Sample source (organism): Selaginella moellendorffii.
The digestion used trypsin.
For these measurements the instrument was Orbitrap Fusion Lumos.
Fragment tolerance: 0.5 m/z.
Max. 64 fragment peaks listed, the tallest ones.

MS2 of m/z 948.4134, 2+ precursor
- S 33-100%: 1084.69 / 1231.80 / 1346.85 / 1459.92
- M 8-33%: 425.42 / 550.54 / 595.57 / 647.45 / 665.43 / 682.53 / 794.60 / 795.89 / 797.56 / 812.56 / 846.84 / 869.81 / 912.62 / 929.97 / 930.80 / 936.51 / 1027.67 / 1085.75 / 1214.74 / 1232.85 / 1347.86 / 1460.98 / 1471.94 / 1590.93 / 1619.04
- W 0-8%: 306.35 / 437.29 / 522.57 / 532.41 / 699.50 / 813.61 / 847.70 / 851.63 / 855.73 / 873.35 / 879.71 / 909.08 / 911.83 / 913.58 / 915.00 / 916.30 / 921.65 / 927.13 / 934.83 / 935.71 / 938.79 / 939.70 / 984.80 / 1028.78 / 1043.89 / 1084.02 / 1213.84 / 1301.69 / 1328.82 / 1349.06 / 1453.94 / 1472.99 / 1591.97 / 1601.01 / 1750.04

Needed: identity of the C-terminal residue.
K = lysine.

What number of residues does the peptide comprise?
It contains 17 residues.

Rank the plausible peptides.
TGFMLDFGDDDSGLFMK, 99%

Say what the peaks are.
{"y3": 425.42, "y5": 595.57, "y6": 682.53, "y7": 797.56, "y8": 912.62, "y9": 1027.67, "y10": 1084.69, "y11": 1231.80, "y12": 1346.85, "y13": 1459.92, "y14": 1590.93, "y15^2": 869.81, "b3": 306.35, "b4": 437.29, "b5": 550.54, "b6": 665.43, "b7": 812.56, "b9": 984.80, "b12": 1301.69, "b14": 1471.94, "b15": 1619.04, "b16": 1750.04, "y11-H2O": 1213.84, "y12-H2O": 1328.82, "b5-H2O": 532.41, "b6-H2O": 647.45, "b7-H2O": 794.60, "b8-H2O": 851.63, "b14-H2O": 1453.94, "b15-H2O": 1601.01, "a5": 522.57, "b11 or y11-NH3": 1214.74, "b7 iso1": 813.61, "y8 iso1": 913.58, "y9 iso1": 1028.78, "y10 iso1": 1085.75, "y11 iso1": 1232.85, "y12 iso1": 1347.86, "y13 iso1": 1460.98, "b14 iso1": 1472.99, "y14 iso1": 1591.97}

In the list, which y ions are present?
y3, y5, y6, y7, y8, y9, y10, y11, y12, y13, y14 and y15.